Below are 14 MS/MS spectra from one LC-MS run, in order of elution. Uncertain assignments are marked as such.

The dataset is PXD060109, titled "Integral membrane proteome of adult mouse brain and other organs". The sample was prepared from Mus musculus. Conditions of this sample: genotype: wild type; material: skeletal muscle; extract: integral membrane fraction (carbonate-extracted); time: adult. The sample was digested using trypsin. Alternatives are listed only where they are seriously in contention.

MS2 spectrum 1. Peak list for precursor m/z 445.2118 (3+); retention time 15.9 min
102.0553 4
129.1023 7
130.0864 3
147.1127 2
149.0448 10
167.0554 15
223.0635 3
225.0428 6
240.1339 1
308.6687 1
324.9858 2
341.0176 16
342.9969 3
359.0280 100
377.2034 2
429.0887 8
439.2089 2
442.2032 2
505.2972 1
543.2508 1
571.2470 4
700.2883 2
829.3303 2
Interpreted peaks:
ion	m/z
y1	147.1127
y3	377.2034
y4	505.2972
b4	442.2032
b5	571.2470
b6	700.2883
b7	829.3303
y1-18	129.1023
y1-17	130.0864
y5-18^2	308.6687
a5	543.2508
parent-18^3	439.2089
imm. E	102.0553
Assignment: [+27.9949]-AREGEEEKTEK, 0.35

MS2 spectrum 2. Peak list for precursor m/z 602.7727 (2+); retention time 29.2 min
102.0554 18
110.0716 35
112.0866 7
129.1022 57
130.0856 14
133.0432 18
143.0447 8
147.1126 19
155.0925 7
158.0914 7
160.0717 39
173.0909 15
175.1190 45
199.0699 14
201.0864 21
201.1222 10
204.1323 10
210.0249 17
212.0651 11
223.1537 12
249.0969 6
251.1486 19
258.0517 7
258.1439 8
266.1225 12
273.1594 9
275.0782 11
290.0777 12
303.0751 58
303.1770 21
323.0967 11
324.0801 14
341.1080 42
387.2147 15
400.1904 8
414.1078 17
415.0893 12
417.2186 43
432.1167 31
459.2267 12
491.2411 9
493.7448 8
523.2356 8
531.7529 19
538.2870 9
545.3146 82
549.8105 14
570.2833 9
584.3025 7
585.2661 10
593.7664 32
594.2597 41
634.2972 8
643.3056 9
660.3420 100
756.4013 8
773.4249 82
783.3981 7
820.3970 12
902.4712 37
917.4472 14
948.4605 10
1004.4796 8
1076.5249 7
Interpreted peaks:
ion	m/z
y1	175.1190
y2	303.1770
y3	417.2186
y4	545.3146
y4^2	273.1594
y5	660.3420
y6	773.4249
y6^2	387.2147
y7	902.4712
y8^2	531.7529
b1	143.0447
b2	303.0751
b3	432.1167
y1-17	158.0914
y3-17	400.1904
y6-17	756.4013
y8-17^2	523.2356
b3-18	414.1078
b3-17	415.0893
a2	275.0782
parent-18^2	593.7664
parent-17^2	594.2597
int(C[+57.0215]E)	290.0777
imm. E	102.0554
imm. R-17	112.0866
imm. C(cam)	133.0432
Assignment: [+27.9949]-NC[+57.0215]ELDKNQR, 0.90
Intensity explained: 57%

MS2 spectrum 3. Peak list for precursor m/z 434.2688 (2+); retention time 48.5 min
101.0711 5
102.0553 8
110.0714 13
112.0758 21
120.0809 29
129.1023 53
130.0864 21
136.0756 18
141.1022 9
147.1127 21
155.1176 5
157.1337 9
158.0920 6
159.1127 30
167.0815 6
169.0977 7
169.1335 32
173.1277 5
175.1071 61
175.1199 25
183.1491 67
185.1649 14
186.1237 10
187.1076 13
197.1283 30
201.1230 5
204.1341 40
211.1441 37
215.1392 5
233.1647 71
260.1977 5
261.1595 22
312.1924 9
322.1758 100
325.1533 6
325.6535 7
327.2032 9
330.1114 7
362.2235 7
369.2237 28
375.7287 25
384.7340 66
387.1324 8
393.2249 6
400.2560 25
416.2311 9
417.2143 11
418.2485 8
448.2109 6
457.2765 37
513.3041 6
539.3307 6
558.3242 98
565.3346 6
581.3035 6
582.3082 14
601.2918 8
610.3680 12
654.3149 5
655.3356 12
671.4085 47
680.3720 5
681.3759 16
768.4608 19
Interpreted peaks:
ion	m/z
y1	147.1127
y4	457.2765
y5	558.3242
y6	671.4085
y7	768.4608
y7^2	384.7340
b2	197.1283
b6	565.3346
y1-18	129.1023
y1-17	130.0864
y6-18^2	327.2032
y7-18^2	375.7287
a2	169.1335
int(PIT)	312.1924
Assignment: VPITPGK[+27.9949]K, 0.70

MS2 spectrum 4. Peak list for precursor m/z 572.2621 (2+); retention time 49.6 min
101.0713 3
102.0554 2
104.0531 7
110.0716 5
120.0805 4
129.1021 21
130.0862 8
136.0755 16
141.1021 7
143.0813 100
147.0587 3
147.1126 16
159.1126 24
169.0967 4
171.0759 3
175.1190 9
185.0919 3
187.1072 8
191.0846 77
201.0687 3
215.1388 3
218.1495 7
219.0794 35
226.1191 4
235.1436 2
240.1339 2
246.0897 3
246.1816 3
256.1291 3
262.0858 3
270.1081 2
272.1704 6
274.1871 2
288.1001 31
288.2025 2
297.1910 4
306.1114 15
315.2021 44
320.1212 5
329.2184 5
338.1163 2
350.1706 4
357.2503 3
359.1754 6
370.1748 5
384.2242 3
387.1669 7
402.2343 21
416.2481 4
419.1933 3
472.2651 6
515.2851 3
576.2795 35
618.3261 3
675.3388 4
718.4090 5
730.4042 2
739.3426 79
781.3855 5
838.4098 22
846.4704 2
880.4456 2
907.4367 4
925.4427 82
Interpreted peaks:
ion	m/z
y1	147.1126
y2	218.1495
y3	315.2021
y4	402.2343
y5	576.2795
y6	739.3426
y6^2	370.1748
y7	838.4098
y8	925.4427
b2	219.0794
b3	306.1114
y1-18	129.1021
y1-17	130.0862
y3-18	297.1910
y4-18	384.2242
y8-18	907.4367
b2-18	201.0687
b3-18	288.1001
b4-18	387.1669
a2	191.0846
int(PA-28)	141.1021
int(SV-28)	159.1126
int(PA)	169.0967
int(SP)	185.0919
int(SV)	187.1072
int(SPA)	256.1291
int(C[+71.0371]S)	262.0858
int(YC[+71.0371])	338.1163
int(SVY)	350.1706
imm. M	104.0531
imm. Y	136.0755
Assignment: SMSVYC[+71.0371]SPAK, 0.90
Intensity explained: 73%
Protein: Sarcoplasmic/endoplasmic reticulum calcium ATPase 1 (Atp2a1, Q8R429)

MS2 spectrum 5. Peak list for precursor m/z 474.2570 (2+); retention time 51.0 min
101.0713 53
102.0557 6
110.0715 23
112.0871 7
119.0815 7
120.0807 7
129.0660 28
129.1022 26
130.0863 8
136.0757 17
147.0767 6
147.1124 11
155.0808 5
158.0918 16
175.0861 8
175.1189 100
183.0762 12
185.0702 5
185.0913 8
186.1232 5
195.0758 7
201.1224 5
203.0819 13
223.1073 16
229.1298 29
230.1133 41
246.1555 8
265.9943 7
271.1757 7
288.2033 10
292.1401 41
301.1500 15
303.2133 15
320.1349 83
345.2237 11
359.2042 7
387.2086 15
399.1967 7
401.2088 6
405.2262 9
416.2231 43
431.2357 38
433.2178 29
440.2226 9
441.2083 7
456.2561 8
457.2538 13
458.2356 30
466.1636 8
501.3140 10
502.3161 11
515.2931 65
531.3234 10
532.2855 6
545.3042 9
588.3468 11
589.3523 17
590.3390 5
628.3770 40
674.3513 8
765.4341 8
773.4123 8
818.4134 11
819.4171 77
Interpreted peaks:
ion	m/z
y1	175.1189
y3	359.2042
y4	416.2231
y5	515.2931
y6	628.3770
y7	765.4341
b2	183.0762
b3	320.1349
b4	433.2178
b5	532.2855
y1-17	158.0918
y4-17	399.1967
a2	155.0808
a3	292.1401
a4	405.2262
int(PS)	185.0913
imm. H	110.0715
imm. R-17	112.0871
Assignment: [+27.9949]-GPHLVGPSR, 0.90
Intensity explained: 43%
Protein: Ryanodine receptor 1 (Ryr1, E9PZQ0)

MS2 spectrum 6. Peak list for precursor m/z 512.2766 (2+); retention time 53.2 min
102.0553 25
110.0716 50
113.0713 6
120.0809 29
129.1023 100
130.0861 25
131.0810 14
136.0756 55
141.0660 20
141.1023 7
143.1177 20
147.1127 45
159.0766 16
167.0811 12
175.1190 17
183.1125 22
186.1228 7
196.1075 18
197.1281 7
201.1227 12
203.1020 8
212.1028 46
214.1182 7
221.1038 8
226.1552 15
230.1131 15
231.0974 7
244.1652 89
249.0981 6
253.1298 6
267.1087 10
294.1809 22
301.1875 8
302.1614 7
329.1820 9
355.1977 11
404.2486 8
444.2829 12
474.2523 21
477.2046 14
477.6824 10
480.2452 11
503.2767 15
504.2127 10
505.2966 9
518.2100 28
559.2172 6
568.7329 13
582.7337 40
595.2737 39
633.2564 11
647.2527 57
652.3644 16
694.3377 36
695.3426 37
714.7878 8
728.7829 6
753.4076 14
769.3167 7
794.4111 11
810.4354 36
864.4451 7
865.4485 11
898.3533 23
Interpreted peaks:
ion	m/z
y1	147.1127
y4	404.2486
y5	505.2966
y6	652.3644
y7	753.4076
y8	810.4354
b2	214.1182
y1-18	129.1023
y1-17	130.0861
b2-18	196.1075
b3-18	253.1298
a2	186.1228
imm. F	120.0809
Assignment: [+27.9949]-GKGTFTSGLK, 0.70; GK[+27.9949]GTFTSGLK, 0.10
Protein: Succinate--CoA ligase [ADP-forming] subunit beta, mitochondrial (Sucla2, Q9Z2I9)

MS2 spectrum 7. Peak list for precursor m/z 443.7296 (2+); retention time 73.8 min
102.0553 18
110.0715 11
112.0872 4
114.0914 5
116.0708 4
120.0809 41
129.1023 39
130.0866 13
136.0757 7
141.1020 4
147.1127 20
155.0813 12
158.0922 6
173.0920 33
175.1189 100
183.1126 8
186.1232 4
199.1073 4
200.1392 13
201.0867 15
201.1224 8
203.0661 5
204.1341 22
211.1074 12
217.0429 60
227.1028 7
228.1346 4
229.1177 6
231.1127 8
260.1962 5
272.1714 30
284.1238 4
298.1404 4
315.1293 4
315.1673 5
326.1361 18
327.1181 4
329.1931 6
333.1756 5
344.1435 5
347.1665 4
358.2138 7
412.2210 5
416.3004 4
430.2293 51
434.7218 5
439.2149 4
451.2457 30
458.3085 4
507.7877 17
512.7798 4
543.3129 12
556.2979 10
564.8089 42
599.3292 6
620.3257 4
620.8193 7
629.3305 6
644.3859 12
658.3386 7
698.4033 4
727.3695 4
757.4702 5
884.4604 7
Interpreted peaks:
ion	m/z
y1	147.1127
y2	204.1341
y3	333.1756
y4	430.2293
y5	543.3129
y6	658.3386
b2	229.1177
b3	344.1435
y1-18	129.1023
y1-17	130.0866
y2-18	186.1232
y3-18	315.1673
y4-18	412.2210
b2-18	211.1074
b3-18	326.1361
b4-18	439.2149
a1	114.0914
a2	201.1224
parent-18^2	434.7218
int(PEG)	284.1238
imm. E	102.0553
Assignment: [+27.9949]-LSDIPEGK, 0.85
Intensity explained: 32%
Protein: Cytochrome b-c1 complex subunit Rieske, mitochondrial (Uqcrfs1, Q9CR68)

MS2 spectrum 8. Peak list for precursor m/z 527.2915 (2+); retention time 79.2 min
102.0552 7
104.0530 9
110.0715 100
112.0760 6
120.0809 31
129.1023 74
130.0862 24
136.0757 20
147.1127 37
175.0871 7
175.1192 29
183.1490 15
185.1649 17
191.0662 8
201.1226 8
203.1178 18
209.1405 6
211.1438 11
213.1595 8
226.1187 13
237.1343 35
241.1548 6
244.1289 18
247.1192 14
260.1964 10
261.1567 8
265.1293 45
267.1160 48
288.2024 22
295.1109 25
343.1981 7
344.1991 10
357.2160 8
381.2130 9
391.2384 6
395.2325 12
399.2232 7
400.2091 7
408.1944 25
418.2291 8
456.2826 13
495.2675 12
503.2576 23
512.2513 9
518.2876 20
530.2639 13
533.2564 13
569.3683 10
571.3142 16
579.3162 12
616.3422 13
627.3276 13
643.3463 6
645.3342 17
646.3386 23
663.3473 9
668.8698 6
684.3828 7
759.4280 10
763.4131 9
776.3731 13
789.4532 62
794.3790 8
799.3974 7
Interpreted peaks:
ion	m/z
y1	147.1127
y2	260.1964
y3	391.2384
y5	579.3162
y7	789.4532
y7^2	395.2325
b2	265.1293
b6	663.3473
b7	794.3790
y1-18	129.1023
y1-17	130.0862
b2-18	247.1192
b6-18	645.3342
b7-18	776.3731
a2	237.1343
parent-18^2	518.2876
int(PIST)	399.2232
int(PISTM)	530.2639
int(PISTMI)	643.3463
imm. M	104.0530
imm. H	110.0715
Assignment: [+27.9949]-VHPISTMIK, 0.85
Intensity explained: 48%
Protein: L-lactate dehydrogenase A chain (Ldha, P06151)

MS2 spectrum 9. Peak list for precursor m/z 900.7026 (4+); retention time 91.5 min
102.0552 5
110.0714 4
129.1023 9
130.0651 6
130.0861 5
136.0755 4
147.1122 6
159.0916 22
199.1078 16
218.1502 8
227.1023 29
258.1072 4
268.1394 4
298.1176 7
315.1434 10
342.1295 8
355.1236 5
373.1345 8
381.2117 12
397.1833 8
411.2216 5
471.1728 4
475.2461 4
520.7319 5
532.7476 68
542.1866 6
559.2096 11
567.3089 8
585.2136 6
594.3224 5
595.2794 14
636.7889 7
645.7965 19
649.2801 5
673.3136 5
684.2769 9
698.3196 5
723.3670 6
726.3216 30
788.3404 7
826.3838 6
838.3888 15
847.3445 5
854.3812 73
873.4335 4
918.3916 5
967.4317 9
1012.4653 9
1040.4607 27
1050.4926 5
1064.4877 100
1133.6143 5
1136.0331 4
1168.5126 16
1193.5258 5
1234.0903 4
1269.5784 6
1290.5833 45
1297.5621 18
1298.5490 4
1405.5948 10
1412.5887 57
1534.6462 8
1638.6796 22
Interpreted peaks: none made
Assignment: none found

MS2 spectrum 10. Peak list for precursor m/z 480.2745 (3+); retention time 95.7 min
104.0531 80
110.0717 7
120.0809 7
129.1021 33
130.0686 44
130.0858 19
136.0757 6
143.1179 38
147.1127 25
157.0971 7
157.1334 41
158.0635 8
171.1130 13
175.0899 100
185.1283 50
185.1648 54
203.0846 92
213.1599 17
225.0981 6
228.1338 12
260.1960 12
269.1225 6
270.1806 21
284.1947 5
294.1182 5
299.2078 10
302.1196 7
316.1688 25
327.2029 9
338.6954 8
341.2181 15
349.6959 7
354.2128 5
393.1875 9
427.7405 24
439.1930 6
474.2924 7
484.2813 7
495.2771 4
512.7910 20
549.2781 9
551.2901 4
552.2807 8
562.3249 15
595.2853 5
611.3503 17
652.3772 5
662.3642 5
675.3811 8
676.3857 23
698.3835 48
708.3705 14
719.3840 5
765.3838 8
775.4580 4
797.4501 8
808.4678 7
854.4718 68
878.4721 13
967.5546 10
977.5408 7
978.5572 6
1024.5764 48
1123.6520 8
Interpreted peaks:
ion	m/z
y1	147.1127
y2	260.1960
y4	474.2924
y5	611.3503
y6	698.3835
y6^2	349.6959
y7	797.4501
y8	854.4718
y8^2	427.7405
y9	967.5546
y9^2	484.2813
y10	1024.5764
y10^2	512.7910
y11	1123.6520
y11^2	562.3249
b2	203.0846
b3	316.1688
y1-18	129.1021
y1-17	130.0858
a2	175.0899
int(GL-28)	143.1179
int(VG)	157.0971
int(AL-28)	157.1334
int(GL)	171.1130
int(AL)	185.1283
int(LV-28)	185.1648
int(LV)	213.1599
int(SH)	225.0981
int(GLG)	228.1338
int(LVG)	270.1806
int(ALV)	284.1947
int(VGLG)	327.2029
int(ALVG)	341.2181
int(VSHS[+27.9949])	439.1930
imm. M	104.0531
imm. H	110.0717
Assignment: MALVGLGVSHS[+27.9949]VLK, 0.85
Intensity explained: 80%
Protein: Cytochrome b-c1 complex subunit 2, mitochondrial (Uqcrc2, Q9DB77)

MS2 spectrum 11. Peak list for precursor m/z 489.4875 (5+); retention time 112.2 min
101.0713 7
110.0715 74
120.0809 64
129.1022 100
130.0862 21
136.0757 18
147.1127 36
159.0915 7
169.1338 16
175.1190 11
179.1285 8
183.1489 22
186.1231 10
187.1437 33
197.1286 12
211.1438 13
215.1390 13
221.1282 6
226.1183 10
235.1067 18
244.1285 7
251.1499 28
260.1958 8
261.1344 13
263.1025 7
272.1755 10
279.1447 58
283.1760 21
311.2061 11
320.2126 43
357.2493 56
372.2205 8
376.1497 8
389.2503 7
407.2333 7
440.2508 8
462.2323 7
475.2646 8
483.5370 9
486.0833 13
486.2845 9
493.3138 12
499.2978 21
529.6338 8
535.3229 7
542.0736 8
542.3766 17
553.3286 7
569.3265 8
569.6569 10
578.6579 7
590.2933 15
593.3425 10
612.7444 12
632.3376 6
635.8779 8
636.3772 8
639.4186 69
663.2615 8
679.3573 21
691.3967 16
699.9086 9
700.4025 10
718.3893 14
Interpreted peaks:
ion	m/z
y1	147.1127
y2	260.1958
y3	357.2493
y3^2	179.1285
y6	639.4186
y6^2	320.2126
y12^2	635.8779
y13^2	699.9086
b2	279.1447
b4	475.2646
b5	590.2933
b6	718.3893
b14^3	529.6338
b15^3	578.6579
y1-18	129.1022
y1-17	130.0862
y13-17^2	691.3967
b2-18	261.1344
b7-18^2	407.2333
a2	251.1499
parent-17^5	486.0833
int(PV-28)	169.1338
int(PL-28)	183.1489
int(GK)	186.1231
int(LT-28)	187.1437
int(PV)	197.1286
int(PL)	211.1438
int(LT)	215.1390
int(APG)	226.1183
int(DF-28)	235.1067
int(DK)	244.1285
int(DF)	263.1025
int(PGK)	283.1760
int(PVDK)	440.2508
int(KDFA)	462.2323
int(PGKPL)	493.3138
imm. Q	101.0713
imm. H	110.0715
imm. F	120.0809
parent-17^5 M+1	486.2845
y12^2 M+1	636.3772
Assignment: [+27.9949]-IHPVDKLTIQGLKDFAPGKPLK, 0.85
Intensity explained: 79%
Protein: Aconitate hydratase, mitochondrial (Aco2, Q99KI0)

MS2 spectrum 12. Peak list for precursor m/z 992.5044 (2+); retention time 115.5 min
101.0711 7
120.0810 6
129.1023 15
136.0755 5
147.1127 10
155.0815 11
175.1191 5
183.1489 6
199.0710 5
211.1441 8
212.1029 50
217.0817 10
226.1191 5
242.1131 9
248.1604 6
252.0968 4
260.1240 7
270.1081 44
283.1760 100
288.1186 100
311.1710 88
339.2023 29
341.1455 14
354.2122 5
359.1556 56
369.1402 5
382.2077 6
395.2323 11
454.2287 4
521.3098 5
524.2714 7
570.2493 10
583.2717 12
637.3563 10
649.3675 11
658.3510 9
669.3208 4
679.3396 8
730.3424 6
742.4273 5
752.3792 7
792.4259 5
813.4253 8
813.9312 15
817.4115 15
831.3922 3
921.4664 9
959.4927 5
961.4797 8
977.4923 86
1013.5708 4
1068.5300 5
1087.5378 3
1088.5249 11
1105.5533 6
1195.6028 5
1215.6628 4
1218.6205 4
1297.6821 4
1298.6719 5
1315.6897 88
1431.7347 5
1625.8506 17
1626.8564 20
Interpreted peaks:
ion	m/z
y1	147.1127
y2	248.1604
y3	395.2323
y4	524.2714
y5	637.3563
y6	752.3792
y8	977.4923
y9	1105.5533
y11	1315.6897
y11^2	658.3510
y15	1625.8506
y15^2	813.4253
b2	217.0817
b3	288.1186
b4	359.1556
b7	570.2493
b8	669.3208
y1-18	129.1023
y9-17	1088.5249
y11-18	1297.6821
y11-17	1298.6719
b2-18	199.0710
b3-18	270.1081
b4-18	341.1455
b12-17	1087.5378
a3	260.1240
int(PG)	155.0815
int(PL-28)	183.1489
int(PL)	211.1441
int(PGG)	212.1029
int(QP)	226.1191
int(PGGV)	311.1710
int(PLQ)	339.2023
int(PQDL)	454.2287
int(PGGVPL)	521.3098
int(PQDLE)	583.2717
int(PLQPQD)	679.3396
int(PQDLEF)	730.3424
imm. Q	101.0711
imm. F	120.0810
y15^2 M+1	813.9312
y15 M+1	1626.8564
Assignment: [+27.9949]-TSAAPGGVPLQPQDLEFTK, 0.80; TS[+27.9949]AAPGGVPLQPQDLEFTK, 0.05
Protein: Cytochrome b-c1 complex subunit 2, mitochondrial (Uqcrc2, Q9DB77)

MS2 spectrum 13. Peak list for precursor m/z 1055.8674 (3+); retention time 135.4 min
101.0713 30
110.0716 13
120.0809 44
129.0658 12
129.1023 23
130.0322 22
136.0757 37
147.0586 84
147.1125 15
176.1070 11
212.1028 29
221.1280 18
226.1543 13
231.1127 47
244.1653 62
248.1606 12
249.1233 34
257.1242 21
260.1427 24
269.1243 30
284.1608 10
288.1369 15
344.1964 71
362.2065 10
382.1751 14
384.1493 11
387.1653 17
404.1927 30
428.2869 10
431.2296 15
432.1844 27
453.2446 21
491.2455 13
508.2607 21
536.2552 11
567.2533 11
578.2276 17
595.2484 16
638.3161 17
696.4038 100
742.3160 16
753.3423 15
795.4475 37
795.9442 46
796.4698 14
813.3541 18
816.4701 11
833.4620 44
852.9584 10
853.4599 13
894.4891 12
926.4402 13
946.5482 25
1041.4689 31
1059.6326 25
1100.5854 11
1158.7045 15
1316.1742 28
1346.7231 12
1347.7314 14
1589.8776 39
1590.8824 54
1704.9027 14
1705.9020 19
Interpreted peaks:
ion	m/z
y1	147.1125
y2	244.1653
y6	696.4038
y7	833.4620
y8	946.5482
y9	1059.6326
y10	1158.7045
y14	1589.8776
y14^2	795.4475
y15	1704.9027
y15^2	852.9584
b2	249.1233
b3	362.2065
b4	536.2552
y1-18	129.1023
y2-18	226.1543
b2-18	231.1127
b3-18	344.1964
a2	221.1280
a4	508.2607
int(PN)	212.1028
int(LC[+71.0371]-28)	260.1427
int(PNG)	269.1243
int(LC[+71.0371])	288.1369
int(YFA)	382.1751
int(DPNG)	384.1493
int(PNGY)	432.1844
int(PNLQ)	453.2446
int(PNGYY)	595.2484
int(PNGYYF)	742.3160
imm. Q	101.0713
imm. H	110.0716
imm. F	120.0809
imm. Y	136.0757
y14^2 M+1	795.9442
y15^2 M+1	853.4599
y14 M+1	1590.8824
y15 M+1	1705.9020
Assignment: FTLC[+71.0371]PNGYYFAIDPNGYVLLHPNLQPK, 0.40

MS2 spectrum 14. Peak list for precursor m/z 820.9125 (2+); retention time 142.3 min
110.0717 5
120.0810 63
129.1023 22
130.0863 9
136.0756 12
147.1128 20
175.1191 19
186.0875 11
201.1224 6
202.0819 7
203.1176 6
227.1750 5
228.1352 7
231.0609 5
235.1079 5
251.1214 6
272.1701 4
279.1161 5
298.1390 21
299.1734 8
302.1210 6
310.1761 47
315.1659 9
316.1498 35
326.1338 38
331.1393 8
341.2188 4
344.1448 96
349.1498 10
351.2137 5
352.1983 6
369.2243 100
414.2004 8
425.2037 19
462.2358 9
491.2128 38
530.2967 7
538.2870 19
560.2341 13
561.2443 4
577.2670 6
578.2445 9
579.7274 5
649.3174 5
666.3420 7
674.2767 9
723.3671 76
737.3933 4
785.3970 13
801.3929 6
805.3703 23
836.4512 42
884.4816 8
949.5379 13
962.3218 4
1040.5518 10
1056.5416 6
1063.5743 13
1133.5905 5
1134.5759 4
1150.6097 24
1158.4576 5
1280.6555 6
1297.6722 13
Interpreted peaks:
ion	m/z
y1	147.1128
y2	310.1761
y3	425.2037
y4	538.2870
y5	666.3420
y6	723.3671
y7	836.4512
y8	949.5379
y9	1063.5743
y10	1150.6097
y11	1297.6722
b2	231.0609
b3	344.1448
b4	491.2128
b5	578.2445
b7	805.3703
y1-18	129.1023
y1-17	130.0863
y5-17	649.3174
y10-17	1133.5905
y11-17	1280.6555
b3-18	326.1338
b5-18	560.2341
b6-18	674.2767
a3	316.1498
int(GQ)	186.0875
int(SI)	201.1224
int(SN)	202.0819
int(LI)	227.1750
int(NL)	228.1352
int(FS)	235.1079
int(IGQ)	299.1734
int(SNL)	315.1659
int(FSN-18)	331.1393
int(NLI)	341.2188
int(FSN)	349.1498
int(GQLD)	414.2004
int(IFSN)	462.2358
imm. F	120.0810
imm. Y	136.0756
Assignment: [+27.9949]-DSIFSNLIGQLDYK, 0.85; DS[+27.9949]IFSNLIGQLDYK, 0.05
Intensity explained: 75%
Protein: Trifunctional enzyme subunit alpha, mitochondrial (Hadha, Q8BMS1)